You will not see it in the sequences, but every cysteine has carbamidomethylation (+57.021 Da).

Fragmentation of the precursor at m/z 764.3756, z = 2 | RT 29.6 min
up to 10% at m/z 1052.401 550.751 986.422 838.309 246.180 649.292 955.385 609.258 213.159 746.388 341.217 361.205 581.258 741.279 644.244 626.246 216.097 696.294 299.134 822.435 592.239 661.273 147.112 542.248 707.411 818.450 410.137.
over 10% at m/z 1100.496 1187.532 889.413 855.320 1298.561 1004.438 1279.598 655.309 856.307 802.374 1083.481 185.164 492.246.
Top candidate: LVQSPNSFYMDVK - confident, 99%
Mods: none
Chemical formula: C69H106N16O21S
Calculated monoisotopic mass: 1526.7439 Da
Neutral mass: 1526.737 Da
Stretches of unproven order: L1-V2, P5-N6
Labelled peaks: 147.112: y1 | 246.180: y2 | 361.205: y3 | 492.246: y4 | 655.309: y5 | 802.374: y6 | 889.413: y7 | 1100.496: y9 | 550.751: y9(2+) | 1187.532: y10 | 213.159: b2 | 341.217: b3 | 986.422: y8-NH3 | 1083.481: y9-NH3 | 542.248: y9-NH3(2+) | 1298.561: y11-NH3 | 649.292: y11-H2O(2+) | 185.164: a2 | 216.097: int. QS | 299.134: int. SPN | 410.137: int. YMD

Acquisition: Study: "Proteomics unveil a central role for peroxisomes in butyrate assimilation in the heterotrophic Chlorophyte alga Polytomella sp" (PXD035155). Sampled organism(s): Polytomella sp. SAG 198.80. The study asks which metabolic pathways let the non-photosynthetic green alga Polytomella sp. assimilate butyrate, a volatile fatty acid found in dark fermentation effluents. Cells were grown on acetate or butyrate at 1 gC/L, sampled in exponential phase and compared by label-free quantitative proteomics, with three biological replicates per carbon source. Experimental condition: strain: SAG 198.80; material: cells; medium: HBP medium with butyrate (1 gC/L); time: exponential growth phase. Protein digestion was performed with trypsin. These spectra were measured on Q Exactive HF.